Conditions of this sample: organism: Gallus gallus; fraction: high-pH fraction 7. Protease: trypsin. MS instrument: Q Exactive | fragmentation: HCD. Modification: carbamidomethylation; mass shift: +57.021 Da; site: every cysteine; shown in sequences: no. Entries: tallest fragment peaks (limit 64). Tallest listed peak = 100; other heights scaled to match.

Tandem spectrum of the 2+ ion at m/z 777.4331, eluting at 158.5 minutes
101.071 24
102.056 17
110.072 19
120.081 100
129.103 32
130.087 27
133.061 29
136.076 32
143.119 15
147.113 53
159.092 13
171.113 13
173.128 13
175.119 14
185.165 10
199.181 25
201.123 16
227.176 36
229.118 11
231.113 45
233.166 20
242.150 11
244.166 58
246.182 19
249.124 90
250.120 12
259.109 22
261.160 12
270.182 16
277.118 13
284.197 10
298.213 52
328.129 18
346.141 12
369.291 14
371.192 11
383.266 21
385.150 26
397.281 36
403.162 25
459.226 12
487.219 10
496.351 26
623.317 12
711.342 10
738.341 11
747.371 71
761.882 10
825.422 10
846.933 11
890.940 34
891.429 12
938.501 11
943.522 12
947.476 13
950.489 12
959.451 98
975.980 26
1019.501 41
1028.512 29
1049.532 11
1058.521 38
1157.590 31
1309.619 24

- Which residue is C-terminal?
  K, lysine.

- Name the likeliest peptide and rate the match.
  {"LLAVVVPDPETLCK": "99%"}

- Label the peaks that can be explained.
  147.113: y1
747.371: y6
959.451: y8
1058.521: y9
1157.590: y10
227.176: b2
298.213: b3
397.281: b4
496.351: b5
129.103: y1-H2O
130.087: y1-NH3
199.181: a2
270.182: int AVV
284.197: int LAV
383.266: int LAVV
102.056: E immonium